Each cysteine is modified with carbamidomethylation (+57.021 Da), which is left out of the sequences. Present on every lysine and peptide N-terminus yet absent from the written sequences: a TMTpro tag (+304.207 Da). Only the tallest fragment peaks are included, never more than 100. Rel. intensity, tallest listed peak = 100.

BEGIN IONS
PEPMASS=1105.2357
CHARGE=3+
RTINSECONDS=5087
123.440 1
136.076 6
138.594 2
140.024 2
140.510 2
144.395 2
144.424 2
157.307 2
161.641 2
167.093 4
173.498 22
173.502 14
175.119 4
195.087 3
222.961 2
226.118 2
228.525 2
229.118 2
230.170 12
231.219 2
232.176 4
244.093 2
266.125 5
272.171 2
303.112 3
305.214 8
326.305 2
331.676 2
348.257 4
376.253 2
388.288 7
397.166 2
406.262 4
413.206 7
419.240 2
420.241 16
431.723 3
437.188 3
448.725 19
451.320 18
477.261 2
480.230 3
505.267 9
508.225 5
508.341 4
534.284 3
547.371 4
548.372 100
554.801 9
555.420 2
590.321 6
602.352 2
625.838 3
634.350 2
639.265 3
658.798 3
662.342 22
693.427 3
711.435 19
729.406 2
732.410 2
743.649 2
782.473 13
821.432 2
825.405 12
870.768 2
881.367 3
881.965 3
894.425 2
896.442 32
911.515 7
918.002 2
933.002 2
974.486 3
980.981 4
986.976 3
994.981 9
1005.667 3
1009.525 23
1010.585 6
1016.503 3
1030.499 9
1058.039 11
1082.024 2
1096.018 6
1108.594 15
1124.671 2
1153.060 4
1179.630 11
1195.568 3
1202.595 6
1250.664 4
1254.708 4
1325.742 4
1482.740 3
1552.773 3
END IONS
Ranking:
  DGGQYALVAACAAGGQGHAMIVEAYPK - 99%
Calculated mass: 3312.6880 Da; Mass error: -0.8 ppm; Matched intensity: 59%; Source protein: Trifunctional enzyme subunit beta, mitochondrial (Hadhb, Q60587); Protein positions: 449-475; Protein's organism: Rattus norvegicus; Observed mass: 3312.685 Da
Assigned peaks: [(136.08, "immonium Y"), (167.09, "GH-CO internal"), (195.09, "GH internal"), (229.12, "VE internal"), (266.13, "GHA internal"), (303.11, "AAC internal"), (305.21, "cleaved tag"), (397.17, "GHAM internal"), (420.24, "b1"), (451.32, "y1"), (477.26, "b2"), (534.28, "b3"), (548.37, "y2"), (634.35, "a4"), (662.34, "b4"), (693.43, "y3-H2O"), (711.44, "y3"), (782.47, "y4"), (825.41, "b5"), (896.44, "b6"), (911.52, "y5"), (994.98, "b18^2"), (1009.53, "b7"), (1010.59, "y6"), (1030.50, "b19^2"), (1096.02, "b20^2"), (1108.59, "b8"), (1179.63, "b9"), (1250.66, "b10"), (1254.71, "y8"), (1325.74, "y9"), (1552.77, "b13")]

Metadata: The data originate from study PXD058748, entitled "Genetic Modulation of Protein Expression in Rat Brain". In terms of species, the sample is from Rattus norvegicus. For digestion, trypsin was used. The measurements used Orbitrap Fusion as the mass spectrometer and HCD for fragmentation.